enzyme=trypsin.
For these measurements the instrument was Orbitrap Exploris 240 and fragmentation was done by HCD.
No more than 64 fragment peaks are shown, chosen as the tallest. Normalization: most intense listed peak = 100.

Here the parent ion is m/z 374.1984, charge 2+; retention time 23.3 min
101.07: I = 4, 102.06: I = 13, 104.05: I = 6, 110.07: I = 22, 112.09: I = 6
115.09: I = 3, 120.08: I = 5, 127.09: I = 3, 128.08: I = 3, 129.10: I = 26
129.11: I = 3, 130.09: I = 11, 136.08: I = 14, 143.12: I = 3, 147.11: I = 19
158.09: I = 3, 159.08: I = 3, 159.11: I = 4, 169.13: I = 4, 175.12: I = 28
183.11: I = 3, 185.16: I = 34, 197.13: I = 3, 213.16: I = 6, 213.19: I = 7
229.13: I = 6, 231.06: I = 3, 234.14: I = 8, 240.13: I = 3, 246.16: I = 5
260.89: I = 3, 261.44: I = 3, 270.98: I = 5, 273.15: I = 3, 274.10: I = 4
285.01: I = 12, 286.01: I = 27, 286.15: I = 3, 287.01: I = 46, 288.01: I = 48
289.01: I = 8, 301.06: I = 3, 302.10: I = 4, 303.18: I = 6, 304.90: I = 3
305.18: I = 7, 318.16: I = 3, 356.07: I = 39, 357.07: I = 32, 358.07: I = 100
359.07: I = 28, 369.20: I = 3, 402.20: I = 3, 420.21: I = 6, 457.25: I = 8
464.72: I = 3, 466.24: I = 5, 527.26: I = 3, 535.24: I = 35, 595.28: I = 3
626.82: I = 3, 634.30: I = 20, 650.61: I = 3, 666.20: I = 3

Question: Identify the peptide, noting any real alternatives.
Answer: LVDDASK (98%)

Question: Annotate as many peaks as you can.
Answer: 129.10 = y1-H2O | 130.09 = y1-NH3 | 147.11 = y1 | 185.16 = a2 | 213.16 = b2 | 234.14 = y2 | 305.18 = y3 | 402.20 = y4-H2O | 420.21 = y4 | 535.24 = y5 | 634.30 = y6

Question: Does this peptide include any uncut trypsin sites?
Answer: None present.